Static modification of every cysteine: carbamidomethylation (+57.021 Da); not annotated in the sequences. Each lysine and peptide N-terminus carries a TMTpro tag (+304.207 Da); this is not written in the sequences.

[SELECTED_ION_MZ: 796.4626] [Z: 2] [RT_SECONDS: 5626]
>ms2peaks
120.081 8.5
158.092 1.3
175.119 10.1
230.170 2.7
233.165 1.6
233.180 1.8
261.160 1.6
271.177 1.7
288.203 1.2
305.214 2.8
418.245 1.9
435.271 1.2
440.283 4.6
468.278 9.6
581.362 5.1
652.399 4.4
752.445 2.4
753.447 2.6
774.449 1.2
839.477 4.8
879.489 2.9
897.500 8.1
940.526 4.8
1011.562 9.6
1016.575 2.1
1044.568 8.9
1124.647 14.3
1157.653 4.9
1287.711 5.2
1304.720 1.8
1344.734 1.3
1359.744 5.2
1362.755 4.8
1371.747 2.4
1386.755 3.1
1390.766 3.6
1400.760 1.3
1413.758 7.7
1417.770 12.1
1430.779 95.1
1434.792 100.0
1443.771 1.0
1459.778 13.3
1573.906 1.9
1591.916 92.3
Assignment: YLATSGFLFLR
Confidence in the match: near certain, 99%
Also possible: none found
Modified residues: only the fixed ones | Molecular formula: C71[13C]7H119N15[15N]2O18 | Theoretical neutral mass: 1590.9095 Da | Precursor error: +0.7 ppm | Matched intensity: 44% | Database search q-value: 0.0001 | Observed mass: 1590.911 Da
Peak labels: 175.119 [y1], 288.203 [y2], 435.271 [y3], 752.445 [y6], 839.477 [y7], 940.526 [y8], 1011.562 [y9], 1124.647 [y10], 468.278 [b1], 581.362 [b2], 652.399 [b3], 753.447 [b4], 897.500 [b6], 1044.568 [b7], 1157.653 [b8], 1304.720 [b9], 158.092 [y1-NH3], 271.177 [y2-NH3], 418.245 [y3-NH3], 879.489 [b6-H2O], 440.283 [a1], 1016.575 [a7], 1591.916 [prec], 120.081 [Imm-F], 305.214 [tag ion]

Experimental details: Organism of origin: Rattus norvegicus. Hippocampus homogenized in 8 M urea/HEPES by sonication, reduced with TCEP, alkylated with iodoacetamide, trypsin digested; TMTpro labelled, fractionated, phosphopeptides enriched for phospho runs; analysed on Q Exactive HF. Sample details: material: hippocampus; time: aged (70 weeks old at start); tmt mix: ethanol gavage and water gavage rats; fraction: 3. Digestion of the proteins employed trypsin. For these measurements the instrument was Q Exactive HF.